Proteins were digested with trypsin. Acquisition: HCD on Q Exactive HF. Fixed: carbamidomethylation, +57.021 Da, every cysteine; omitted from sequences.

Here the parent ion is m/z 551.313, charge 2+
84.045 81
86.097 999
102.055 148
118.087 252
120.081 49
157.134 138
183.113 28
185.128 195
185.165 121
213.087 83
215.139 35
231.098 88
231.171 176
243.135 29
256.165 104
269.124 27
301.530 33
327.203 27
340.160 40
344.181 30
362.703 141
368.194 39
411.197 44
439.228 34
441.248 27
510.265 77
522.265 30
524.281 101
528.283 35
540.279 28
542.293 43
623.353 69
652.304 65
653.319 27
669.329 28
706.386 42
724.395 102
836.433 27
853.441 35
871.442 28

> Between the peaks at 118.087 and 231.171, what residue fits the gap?
Difference 113.084, in line with leucine or isoleucine (L/I) (residue mass 113.084).

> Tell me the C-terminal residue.
Valine, i.e. V.

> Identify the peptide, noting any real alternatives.
IAAAGGTVTELV
Probability correct: 0.99

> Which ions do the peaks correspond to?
{"86.097": "immonium L/I", "118.087": "y1", "185.128": "b2", "231.171": "y2", "102.055": "immonium E", "157.134": "a2", "256.165": "b3", "724.395": "b9-18", "524.281": "b7-18", "231.098": "TE internal", "213.087": "TE-18 internal", "84.045": "immonium E-18", "623.353": "b8-18", "542.293": "b7", "215.139": "EL-28 internal", "853.441": "b10-18", "344.181": "TEL internal", "243.135": "EL internal", "441.248": "b6", "327.203": "b4"}